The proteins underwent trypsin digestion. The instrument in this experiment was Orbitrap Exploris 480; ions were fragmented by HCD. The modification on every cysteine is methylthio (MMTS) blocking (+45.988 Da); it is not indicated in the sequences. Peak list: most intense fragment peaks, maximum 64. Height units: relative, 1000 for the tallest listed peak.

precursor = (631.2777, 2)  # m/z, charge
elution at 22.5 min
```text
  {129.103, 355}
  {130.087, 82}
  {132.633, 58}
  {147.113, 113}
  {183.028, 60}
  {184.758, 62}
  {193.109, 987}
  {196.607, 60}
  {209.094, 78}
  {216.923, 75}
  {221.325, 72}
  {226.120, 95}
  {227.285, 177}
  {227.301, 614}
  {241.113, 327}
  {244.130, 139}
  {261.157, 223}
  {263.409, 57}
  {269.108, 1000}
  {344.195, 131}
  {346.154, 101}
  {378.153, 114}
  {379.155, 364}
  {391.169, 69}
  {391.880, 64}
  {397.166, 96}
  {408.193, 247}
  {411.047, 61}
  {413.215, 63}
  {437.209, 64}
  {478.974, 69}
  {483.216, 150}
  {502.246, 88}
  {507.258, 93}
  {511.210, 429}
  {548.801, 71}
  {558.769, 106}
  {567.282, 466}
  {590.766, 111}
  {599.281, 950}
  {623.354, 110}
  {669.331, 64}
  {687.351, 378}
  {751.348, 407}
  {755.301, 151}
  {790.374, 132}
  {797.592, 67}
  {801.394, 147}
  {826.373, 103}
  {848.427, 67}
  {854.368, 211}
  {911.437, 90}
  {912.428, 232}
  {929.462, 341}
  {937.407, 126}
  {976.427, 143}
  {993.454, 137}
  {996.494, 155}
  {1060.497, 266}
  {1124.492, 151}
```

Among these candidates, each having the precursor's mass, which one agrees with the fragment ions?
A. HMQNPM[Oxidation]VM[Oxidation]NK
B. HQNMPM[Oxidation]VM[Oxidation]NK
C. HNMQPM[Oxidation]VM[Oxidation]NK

Result: A, HMQNPM[Oxidation]VM[Oxidation]NK. Totals of matched b and y ions: 13 for A, 10 for B and 10 for C.

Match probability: 0.99
Assignments:
129.103 y1-H2O
130.087 y1-NH3
147.113 y1
241.113 a2
244.130 y2-NH3
261.157 y2
269.108 b2
344.195 y3-CH4SO
378.153 b6 2+
379.155 b3-H2O
391.169 y3-NH3
397.166 b3
408.193 y3
483.216 a4
507.258 y4
511.210 b4
599.281 prec-CH4SO 2+
687.351 y6-CH4SO
751.348 y6
755.301 b6
790.374 b7-CH4SO
801.394 y7-CH4SO
826.373 a7
854.368 b7
937.407 b8-CH4SO
976.427 y8-NH3
993.454 y8
1060.497 y9-CH4SO
1124.492 y9